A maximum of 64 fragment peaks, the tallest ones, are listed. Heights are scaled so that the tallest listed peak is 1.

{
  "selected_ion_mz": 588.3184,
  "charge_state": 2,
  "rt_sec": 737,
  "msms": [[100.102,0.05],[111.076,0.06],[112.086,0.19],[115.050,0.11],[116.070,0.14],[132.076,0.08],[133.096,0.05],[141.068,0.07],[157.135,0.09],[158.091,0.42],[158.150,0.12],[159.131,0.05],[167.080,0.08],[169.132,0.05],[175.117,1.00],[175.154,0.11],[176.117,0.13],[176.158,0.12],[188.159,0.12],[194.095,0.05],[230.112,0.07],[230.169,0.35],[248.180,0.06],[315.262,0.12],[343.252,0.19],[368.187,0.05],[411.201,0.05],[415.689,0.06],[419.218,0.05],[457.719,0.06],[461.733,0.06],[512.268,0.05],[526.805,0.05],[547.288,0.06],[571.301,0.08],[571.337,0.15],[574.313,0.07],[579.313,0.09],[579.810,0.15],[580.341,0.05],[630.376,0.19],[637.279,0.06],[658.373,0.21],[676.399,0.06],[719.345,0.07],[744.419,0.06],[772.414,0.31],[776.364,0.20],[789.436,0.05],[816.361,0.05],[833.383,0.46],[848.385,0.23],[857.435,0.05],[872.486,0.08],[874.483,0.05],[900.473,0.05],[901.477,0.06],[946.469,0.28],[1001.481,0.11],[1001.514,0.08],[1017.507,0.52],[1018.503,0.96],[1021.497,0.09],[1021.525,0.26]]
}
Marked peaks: 112.086 [immonium R-NH3], 158.091 [y1-NH3], 175.117 [y1], 230.169 [cleaved tag], 315.262 [a1], 343.252 [b1], 571.337 [b4], 579.313 [prec-H2O²⁺], 579.810 [prec-NH3²⁺], 630.376 [a5], 658.373 [b5], 719.345 [y6], 744.419 [a6], 772.414 [b6], 776.364 [y7], 816.361 [y8-NH3], 833.383 [y8], 900.473 [b7], 901.477 [b7+i], 1001.514 [b8]
Ranking:
- [TMT6plex]-LGGNSNQTR, 0.99
Elemental formula: C44[13C]4H83N16[15N]O17
Monoisotopic mass: 1174.6257 Da
Precursor error: -3.0 ppm
Matched intensity: 46%
Bond coverage: 8 of 8
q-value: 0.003
Protein: assimilatory sulfite reductase (ferredoxin) (HaLaN_28948, A0A6A0AC33)
Position in protein: 590-598
Termini: one end was not made by the enzyme

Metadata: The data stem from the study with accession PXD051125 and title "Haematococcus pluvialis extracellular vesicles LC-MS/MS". Experimental condition: organism: Haematococcus pluvialis; material: extracellular vesicles from culture medium; treatment: high light (350 µmol/m2/s) and sodium acetate (45 mM) stress; extract: exosome protein extraction kit, tryptic peptides; method: TMT labelling, HPLC fractionation, LC-MS/MS. The protease used was trypsin.